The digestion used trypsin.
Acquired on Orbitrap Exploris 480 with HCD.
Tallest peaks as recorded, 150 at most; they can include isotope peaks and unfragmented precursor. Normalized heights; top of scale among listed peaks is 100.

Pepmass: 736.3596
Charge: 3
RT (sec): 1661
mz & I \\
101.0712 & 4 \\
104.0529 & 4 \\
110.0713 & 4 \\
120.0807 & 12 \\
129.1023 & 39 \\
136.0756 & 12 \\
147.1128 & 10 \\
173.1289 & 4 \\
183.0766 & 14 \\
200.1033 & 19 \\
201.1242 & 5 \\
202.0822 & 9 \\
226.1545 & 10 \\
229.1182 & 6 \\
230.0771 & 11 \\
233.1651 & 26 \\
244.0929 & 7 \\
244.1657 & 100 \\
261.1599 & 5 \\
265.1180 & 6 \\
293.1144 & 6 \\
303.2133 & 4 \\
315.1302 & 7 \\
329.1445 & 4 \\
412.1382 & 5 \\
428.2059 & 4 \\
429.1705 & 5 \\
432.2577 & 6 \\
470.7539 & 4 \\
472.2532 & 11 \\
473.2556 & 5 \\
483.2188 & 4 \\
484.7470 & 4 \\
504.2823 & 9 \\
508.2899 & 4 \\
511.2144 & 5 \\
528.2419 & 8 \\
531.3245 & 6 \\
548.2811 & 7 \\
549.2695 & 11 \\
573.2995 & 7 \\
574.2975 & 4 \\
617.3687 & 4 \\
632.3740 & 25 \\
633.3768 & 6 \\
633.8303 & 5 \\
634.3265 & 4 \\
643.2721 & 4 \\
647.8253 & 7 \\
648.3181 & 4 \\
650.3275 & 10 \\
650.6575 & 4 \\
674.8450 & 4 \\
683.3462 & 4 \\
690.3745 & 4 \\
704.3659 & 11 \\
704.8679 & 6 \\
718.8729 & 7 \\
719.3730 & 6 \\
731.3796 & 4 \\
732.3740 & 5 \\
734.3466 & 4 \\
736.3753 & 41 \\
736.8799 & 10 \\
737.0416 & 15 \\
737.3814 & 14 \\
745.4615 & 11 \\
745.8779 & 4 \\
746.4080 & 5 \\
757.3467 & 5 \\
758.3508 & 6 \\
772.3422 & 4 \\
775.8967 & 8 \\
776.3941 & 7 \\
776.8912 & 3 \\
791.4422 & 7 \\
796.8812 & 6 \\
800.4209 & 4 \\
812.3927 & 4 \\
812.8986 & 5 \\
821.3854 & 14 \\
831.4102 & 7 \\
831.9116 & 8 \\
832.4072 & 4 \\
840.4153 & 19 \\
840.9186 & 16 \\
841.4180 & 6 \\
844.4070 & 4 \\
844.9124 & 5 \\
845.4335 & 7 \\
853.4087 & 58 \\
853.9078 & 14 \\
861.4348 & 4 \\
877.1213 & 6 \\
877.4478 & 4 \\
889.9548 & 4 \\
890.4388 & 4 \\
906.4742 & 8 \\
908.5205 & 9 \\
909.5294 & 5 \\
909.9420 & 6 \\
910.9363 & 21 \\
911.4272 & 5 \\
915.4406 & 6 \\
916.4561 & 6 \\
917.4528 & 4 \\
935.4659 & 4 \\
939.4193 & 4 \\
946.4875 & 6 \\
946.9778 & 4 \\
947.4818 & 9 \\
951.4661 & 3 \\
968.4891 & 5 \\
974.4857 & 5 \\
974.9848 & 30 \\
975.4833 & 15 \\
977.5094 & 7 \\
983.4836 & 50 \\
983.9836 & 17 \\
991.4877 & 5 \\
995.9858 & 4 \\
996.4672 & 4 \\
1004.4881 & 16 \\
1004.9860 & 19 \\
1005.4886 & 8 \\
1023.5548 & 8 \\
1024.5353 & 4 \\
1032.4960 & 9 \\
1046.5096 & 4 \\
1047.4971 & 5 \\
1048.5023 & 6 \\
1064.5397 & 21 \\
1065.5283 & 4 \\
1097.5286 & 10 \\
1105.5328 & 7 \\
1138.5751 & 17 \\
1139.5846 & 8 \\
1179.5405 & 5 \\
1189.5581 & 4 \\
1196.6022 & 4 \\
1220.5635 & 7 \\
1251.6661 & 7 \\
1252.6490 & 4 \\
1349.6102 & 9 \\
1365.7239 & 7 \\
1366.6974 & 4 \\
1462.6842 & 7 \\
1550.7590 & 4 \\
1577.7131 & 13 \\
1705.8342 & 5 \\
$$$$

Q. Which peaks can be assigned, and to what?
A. 147.1128 y1; 303.2133 y2; 432.2577 y3; 531.3245 y4; 632.3740 y5; 745.4615 y6; 908.5205 y7; 1023.5548 y8; 1138.5751 y9; 1251.6661 y10; 683.3462 y11++; 718.8729 y12++; 775.8967 y13++; 840.4153 y14++; 889.9548 y15++; 946.9778 y16++; 1004.4881 y17++; 200.1033 b2; 315.1302 b3; 429.1705 b4; 528.2419 b5; 129.1023 y1-H2O; 674.8450 y11-NH3++; 831.4102 y14-H2O++; 183.0766 b2-NH3; 511.2144 b5-NH3; 329.1445 int DNV; 101.0712 Q immonium; 136.0756 Y immonium; 633.3768 y5 isotope; 719.3730 y12++ isotope; 776.3941 y13++ isotope; 776.8912 y13++ 2nd isotope; 831.9116 y14-H2O++ isotope; 832.4072 y14-H2O++ 2nd isotope; 840.9186 y14++ isotope; 841.4180 y14++ 2nd isotope; 909.5294 y7 isotope; 1004.9860 y17++ isotope; 1005.4886 y17++ 2nd isotope; 1139.5846 y9 isotope

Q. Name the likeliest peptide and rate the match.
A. AQDNVENANLDDYITVERK (prob. 99%)
Probably co-isolated: FIKDLEDNGLSADYIRDPK, charge 3, m/z 737.05; its peaks: 244.1657 y2; 261.1599 b2; 504.2823 b4; 617.3687 b5; 746.4080 b6; 791.4422 y6; 861.4348 b7; 906.4742 y7; 975.4833 b8; 977.5094 y8; 1032.4960 b9; 1064.5397 y9; 1705.8342 y15